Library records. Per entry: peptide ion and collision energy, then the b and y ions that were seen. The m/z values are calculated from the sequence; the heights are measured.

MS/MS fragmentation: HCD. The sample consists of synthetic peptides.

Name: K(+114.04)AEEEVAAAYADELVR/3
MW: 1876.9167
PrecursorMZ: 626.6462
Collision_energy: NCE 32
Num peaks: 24
175.1190 160 y1
274.1874 80 y2
314.1823 40 b2
351.1587 30 b5^2+
387.2714 100 y3
400.6929 180 b6^2+
433.2243 80 y7^2+
436.2114 260 b7^2+
443.2249 50 b3
471.7300 150 b8^2+
507.2485 30 b9^2+
516.3140 270 y4
572.2675 60 b4
631.3409 669 y5
701.3101 509 b5
702.3781 999 y6
800.3785 519 b6
865.4414 969 y7
871.4156 420 b7
936.4785 529 y8
942.4527 240 b8
1007.5156 270 y9
1013.4898 310 b9
1078.5527 110 y10

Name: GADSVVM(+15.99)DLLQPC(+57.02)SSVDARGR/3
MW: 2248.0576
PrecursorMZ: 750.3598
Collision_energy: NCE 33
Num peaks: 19
129.0659 283 b2
175.1190 316 y1
230.1430 33 y4^2+
232.1404 50 y2
244.0928 283 b3
331.1248 300 b4
430.1932 166 b5
459.2786 666 y4
552.7643 949 y10^2+
574.3056 50 y5
616.7936 283 y11^2+
673.3357 466 y12^2+
729.8777 916 y13^2+
787.3912 699 y14^2+
860.9089 849 y15^2+
910.4431 999 y16^2+
959.9773 150 y17^2+
1061.0068 83 y19^2+
1104.5215 216 y10

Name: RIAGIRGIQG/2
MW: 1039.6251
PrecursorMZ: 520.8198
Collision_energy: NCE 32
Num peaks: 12
204.0979 368 y2
270.1924 53 b2
334.2217 473 b6^2+
341.2296 74 b3
362.7325 105 b7^2+
398.2510 137 b4
419.2745 116 b8^2+
483.3038 463 b9^2+
511.3351 315 b5
700.4100 210 y7
771.4471 999 y8
884.5312 957 y9

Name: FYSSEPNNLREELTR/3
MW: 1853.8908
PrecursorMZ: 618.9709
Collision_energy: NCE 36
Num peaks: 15
175.1190 140 y1
276.1666 20 y2
311.1390 80 b2
389.2507 70 y3
398.1711 20 b3
458.7642 20 y7^2+
515.7856 20 y8^2+
518.2933 50 y4
572.8071 10 y9^2+
621.3335 589 y10^2+
647.3359 40 y5
685.8548 50 y11^2+
729.3708 190 y12^2+
772.8868 999 y13^2+
854.4185 160 y14^2+

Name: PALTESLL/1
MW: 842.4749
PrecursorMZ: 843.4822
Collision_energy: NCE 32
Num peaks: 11
132.1019 20 y1
169.0972 999 b2
245.1860 60 y2
282.1812 869 b3
332.2180 50 y3
383.2289 460 b4
461.2606 20 y4
512.2715 450 b5
562.3083 70 y5
599.3035 500 b6
712.3876 170 b7

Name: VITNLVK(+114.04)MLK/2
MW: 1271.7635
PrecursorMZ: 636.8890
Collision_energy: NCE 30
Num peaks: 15
147.1128 110 y1
213.1598 370 b2
260.1969 50 y2
314.2074 60 b3
391.2374 90 y3
428.2504 70 b4
530.8128 160 y8^2+
541.3344 80 b5
587.3549 80 y9^2+
633.3752 220 y4
732.4437 360 y5
845.5277 170 y6
959.5707 250 y7
1060.6183 999 y8
1173.7024 40 y9

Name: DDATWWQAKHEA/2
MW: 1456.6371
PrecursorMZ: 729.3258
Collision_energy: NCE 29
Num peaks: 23
219.0975 50 y2
231.0612 639 b2
302.0983 779 b3
356.1565 779 y3
403.1460 789 b4
435.2169 70 y7^2+
484.2514 330 y4
528.2565 350 y8^2+
555.2885 500 y5
578.7803 410 y9^2+
589.2253 150 b5
614.2989 400 y10^2+
620.2807 140 b10^2+
671.8124 160 y11^2+
683.3471 460 y6
684.8020 390 b11^2+
775.3046 80 b6
869.4265 999 y7
903.3632 30 b7
974.4003 60 b8
1055.5057 430 y8
1156.5535 150 y9
1227.5906 30 y10

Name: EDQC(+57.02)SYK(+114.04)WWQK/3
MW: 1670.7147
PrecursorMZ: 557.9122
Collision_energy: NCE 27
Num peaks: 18
147.1128 270 y1
245.0768 40 b2
275.1714 200 y2
324.1686 50 y4^2+
445.2376 360 y5^2+
461.2507 440 y3
526.7692 200 y6^2+
533.1660 30 b4
570.2853 180 y7^2+
620.1981 10 b5
647.3300 999 y4
650.3006 300 y8^2+
714.3299 80 y9^2+
771.8433 50 y10^2+
889.4679 170 y5
1052.5312 50 y6
1139.5632 40 y7
1299.5939 20 y8

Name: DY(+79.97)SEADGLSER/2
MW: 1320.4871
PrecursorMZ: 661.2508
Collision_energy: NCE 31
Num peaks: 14
175.1190 270 y1
304.1616 100 y2
359.0639 999 b2
391.1936 380 y3
446.0959 290 b3
504.2776 100 y4
561.2991 789 y5
575.1385 100 b4
646.1756 40 b5
676.3260 729 y6
747.3632 889 y7
761.2026 30 b6
876.4058 380 y8
963.4378 979 y9

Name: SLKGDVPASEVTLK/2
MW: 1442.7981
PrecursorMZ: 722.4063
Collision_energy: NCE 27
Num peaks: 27
147.1128 60 y1
201.1234 50 b2
260.1969 50 y2
329.2183 50 b3
361.2445 70 y3
386.2398 70 b4
460.3130 50 y4
492.7535 10 b10^2+
501.2667 140 b5
542.2877 10 b11^2+
589.3555 10 y5
592.8115 30 b12^2+
600.3351 400 b6
622.3483 999 y12^2+
676.3876 20 y6
678.8903 40 y13^2+
747.4247 20 y7
768.4250 10 b8
844.4775 669 y8
943.5459 120 y9
984.4996 40 b10
1058.5729 70 y10
1083.5681 20 b11
1115.5942 450 y11
1184.6157 20 b12
1243.6892 50 y12
1297.6998 20 b13

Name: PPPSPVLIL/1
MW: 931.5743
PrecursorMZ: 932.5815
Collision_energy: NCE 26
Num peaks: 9
195.1128 60 b2
379.1976 260 b4
554.3912 160 y5
575.3188 160 b6
641.4232 20 y6
688.4028 320 b7
738.4760 370 y7
801.4869 639 b8
835.5287 999 y8

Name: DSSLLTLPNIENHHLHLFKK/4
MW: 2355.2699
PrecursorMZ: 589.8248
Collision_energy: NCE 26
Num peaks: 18
203.0663 100 b2
290.0983 50 b3
403.1823 60 b4
516.2664 50 b5
530.3141 20 y8^2+
542.9670 539 y13^3+
580.6616 160 y14^3+
587.3356 10 y9^2+
614.3442 70 y15^3+
651.8569 40 y10^2+
652.0389 200 y16^3+
708.3989 30 y11^2+
718.7443 20 y18^3+
765.4204 50 y12^2+
813.9468 999 y13^2+
870.4888 150 y14^2+
921.0127 200 y15^2+
977.5547 70 y16^2+

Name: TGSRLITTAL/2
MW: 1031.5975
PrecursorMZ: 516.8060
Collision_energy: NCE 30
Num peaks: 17
132.1019 799 y1
159.0764 90 b2
203.1390 769 y2
258.1505 30 b5^2+
304.1867 110 y3
314.6925 110 b6^2+
365.2163 110 b7^2+
402.2096 50 b4
405.2344 70 y4
415.7402 170 b8^2+
451.2587 70 b9^2+
515.2936 120 b5
628.3777 959 b6
729.4254 460 b7
830.4730 939 b8
874.5356 150 y8
901.5101 999 b9